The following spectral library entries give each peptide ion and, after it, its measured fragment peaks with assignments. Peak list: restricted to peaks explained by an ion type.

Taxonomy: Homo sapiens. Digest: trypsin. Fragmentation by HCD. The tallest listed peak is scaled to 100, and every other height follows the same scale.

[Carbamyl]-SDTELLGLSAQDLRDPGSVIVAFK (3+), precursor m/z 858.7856
294.181 | 10.4 y2+
329.109 | 26.3 b3-H2O+
347.120 | 14.3 b3+
365.219 | 13.6 y3+
458.152 | 51.8 b4-H2O+
464.287 | 9.6 y4+
476.163 | 59.1 b4+
571.238 | 7.4 b5-H2O+
589.247 | 42.1 b5+
702.325 | 10.8 b6+
759.356 | 13.0 b7+
808.450 | 10.6 y15++
851.960 | 35.4 y16++
917.545 | 22.0 y9+
937.014 | 100.0 y18++
993.556 | 43.7 y19++
1050.099 | 23.9 y20++
ID confidence: secure, 99%